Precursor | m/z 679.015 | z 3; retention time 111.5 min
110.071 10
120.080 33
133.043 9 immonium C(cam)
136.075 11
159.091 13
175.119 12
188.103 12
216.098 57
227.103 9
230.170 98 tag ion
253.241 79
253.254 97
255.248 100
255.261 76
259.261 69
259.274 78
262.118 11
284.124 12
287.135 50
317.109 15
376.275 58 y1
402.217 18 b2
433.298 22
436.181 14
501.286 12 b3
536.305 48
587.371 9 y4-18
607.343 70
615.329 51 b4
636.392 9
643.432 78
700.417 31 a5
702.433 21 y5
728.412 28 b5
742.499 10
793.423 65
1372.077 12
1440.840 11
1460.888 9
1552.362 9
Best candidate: (tmt)-GDVNILC(cam)C(cam)GDPGTAK(tmt) (prob. 0.90)
Modified residues: a TMT 6/10/11-plex tag on the N-terminus, carbamidomethylation on C7, carbamidomethylation on C8 and a TMT 6/10/11-plex tag on K15
Backbone bonds with an ion: 6 of 14
Protein match: DNA replication licensing factor MCM2 (MGAL_10B053818, A0A8B6EC17)
Protein positions: 503-517
Organism: Mytilus galloprovincialis
Observed mass: 2034.023 Da
Order taken from the database: G1-D2, L6-D10, P11-A14

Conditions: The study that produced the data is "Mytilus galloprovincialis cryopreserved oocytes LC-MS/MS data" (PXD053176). Organism: Mytilus galloprovincialis. The peptides come from proteins digested with trypsin. Instrument of acquisition: LTQ Orbitrap Elite.